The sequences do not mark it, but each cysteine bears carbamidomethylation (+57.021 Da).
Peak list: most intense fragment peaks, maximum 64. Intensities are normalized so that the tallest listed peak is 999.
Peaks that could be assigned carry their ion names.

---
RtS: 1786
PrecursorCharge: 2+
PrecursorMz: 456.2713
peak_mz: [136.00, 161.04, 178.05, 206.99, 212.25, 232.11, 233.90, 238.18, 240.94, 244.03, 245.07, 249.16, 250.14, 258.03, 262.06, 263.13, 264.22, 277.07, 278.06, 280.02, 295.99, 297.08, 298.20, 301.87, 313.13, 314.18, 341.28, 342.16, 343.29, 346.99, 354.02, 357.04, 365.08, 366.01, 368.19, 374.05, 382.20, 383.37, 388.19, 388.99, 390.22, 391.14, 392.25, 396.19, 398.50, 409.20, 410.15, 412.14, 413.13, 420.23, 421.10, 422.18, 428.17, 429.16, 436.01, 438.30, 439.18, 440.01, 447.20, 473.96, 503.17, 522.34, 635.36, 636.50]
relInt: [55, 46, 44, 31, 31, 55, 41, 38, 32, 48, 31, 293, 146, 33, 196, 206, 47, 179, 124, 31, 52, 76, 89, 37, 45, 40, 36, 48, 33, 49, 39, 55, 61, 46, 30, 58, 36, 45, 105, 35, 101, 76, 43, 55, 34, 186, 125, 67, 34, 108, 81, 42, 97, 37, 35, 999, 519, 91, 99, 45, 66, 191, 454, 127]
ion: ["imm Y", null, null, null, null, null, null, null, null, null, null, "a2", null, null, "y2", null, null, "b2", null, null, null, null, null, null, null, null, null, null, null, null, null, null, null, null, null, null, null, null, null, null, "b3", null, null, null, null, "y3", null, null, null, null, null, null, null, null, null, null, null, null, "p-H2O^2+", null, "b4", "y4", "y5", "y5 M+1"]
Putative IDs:
1. LYIIFSR (fairly high)
Formula: C45H70N10O10
Precursor mass error: +0.4 ppm
Matched intensity: 30%
Bonds covered: 4 of 6
Source protein: N-acetylglucosaminyl-phosphatidylinositol de-N-acetylase (PIGL, Q9Y2B2)
Protein's organism: Homo sapiens
Neutral mass: 910.528 Da

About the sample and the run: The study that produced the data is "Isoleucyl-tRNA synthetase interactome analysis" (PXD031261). Organism of origin: Homo sapiens. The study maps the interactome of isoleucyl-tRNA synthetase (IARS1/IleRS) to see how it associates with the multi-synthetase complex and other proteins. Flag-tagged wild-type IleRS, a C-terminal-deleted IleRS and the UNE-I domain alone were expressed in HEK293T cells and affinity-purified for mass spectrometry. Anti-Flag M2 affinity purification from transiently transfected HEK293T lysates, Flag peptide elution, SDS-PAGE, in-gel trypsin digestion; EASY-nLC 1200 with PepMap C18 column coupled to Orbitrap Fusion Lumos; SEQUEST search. Conditions of this sample: strain: HEK293T; material: cells; extract: anti-Flag affinity purification eluate, in-gel tryptic digest. The proteins underwent trypsin digestion. Fragmentation by CID; spectra measured on Orbitrap Fusion Lumos. MS2 resolution: low (0.5 m/z tolerance).